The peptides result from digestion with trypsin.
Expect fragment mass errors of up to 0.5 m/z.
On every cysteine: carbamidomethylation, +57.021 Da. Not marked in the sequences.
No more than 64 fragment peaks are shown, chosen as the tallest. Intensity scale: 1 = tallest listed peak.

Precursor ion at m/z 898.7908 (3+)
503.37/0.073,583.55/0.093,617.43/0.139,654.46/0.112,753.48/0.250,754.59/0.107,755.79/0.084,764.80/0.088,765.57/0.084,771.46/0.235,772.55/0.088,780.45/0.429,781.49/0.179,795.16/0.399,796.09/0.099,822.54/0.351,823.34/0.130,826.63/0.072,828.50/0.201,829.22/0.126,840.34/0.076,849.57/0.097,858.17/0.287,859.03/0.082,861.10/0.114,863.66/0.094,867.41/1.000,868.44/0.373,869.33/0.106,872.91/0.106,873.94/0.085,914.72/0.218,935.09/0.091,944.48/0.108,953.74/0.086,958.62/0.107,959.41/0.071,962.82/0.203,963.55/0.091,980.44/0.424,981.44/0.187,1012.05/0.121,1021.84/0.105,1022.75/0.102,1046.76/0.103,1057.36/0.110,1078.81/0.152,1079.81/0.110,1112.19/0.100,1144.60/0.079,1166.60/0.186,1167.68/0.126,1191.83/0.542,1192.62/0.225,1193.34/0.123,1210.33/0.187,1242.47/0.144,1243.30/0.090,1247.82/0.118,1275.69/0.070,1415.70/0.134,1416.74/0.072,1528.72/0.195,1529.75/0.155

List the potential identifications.
#1 SLTGLEAVGDTLEELWISYNNIEK: 99%

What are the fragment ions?
503.37 y4; 617.43 y5; 753.48 b8-H2O; 754.59 b8-H2O iso1; 771.46 b8; 772.55 b8 iso1; 780.45 y6; 781.49 y6 iso1; 828.50 b9; 858.17 b16^2+; 867.41 y7; 868.44 y7 iso1; 914.72 b17^2+; 962.82 y16^2+; 963.55 y8-NH3; 980.44 y8; 981.44 y8 iso1; 1012.05 y17^2+; 1112.19 y19^2+; 1144.60 b21-H2O^2+; 1166.60 y9; 1167.68 y9 iso1; 1210.33 b22^2+; 1247.82 y22^2+; 1415.70 b14; 1416.74 b14 iso1; 1528.72 b15; 1529.75 b15 iso1

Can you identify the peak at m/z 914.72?
m/z 914.72 is assigned as b17^2+, that is, the first 17 residues (SLTGLEAVGDTLEELWI), charge 2+.

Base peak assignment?
The identity of the m/z 867.41 peak is y7: the last 7 residues (SYNNIEK), charge 1+.

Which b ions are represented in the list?
b8, b9, b14, b15, b16, b17 and b22.

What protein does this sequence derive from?
Dynein axonemal light chain 1 (A0A8W8I203), residues 85 to 108; the same sequence is also encoded elsewhere (other genes: 2).